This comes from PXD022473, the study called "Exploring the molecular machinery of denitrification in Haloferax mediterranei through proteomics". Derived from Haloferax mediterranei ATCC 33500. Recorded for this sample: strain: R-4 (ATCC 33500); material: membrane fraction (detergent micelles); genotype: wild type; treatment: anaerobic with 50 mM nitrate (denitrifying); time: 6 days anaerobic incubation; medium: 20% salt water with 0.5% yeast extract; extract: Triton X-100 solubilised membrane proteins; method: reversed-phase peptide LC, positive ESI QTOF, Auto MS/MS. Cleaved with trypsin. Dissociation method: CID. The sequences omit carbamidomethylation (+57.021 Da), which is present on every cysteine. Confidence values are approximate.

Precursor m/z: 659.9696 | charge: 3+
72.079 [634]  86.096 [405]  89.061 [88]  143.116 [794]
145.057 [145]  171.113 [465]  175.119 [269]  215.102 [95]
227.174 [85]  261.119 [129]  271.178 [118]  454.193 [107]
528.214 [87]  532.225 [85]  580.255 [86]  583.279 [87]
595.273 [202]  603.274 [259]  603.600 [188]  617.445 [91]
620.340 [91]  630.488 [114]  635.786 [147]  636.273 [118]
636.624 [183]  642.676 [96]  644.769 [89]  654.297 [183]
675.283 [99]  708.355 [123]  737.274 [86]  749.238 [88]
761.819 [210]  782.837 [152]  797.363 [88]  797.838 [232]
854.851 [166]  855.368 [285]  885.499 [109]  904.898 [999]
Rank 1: AVVDAGEINAYEIFSGER + a potassium ion in place of a proton (+37.956 Da) (site open) 0.40
Neutral mass: 1976.887 Da
Peak identities:
a2	143.116
immonium V	72.079
b2	171.113
immonium L/I	86.096
y1	175.119
y13²⁺	761.819
y5	595.273
y15²⁺	854.851
internal SG	145.057
y6	708.355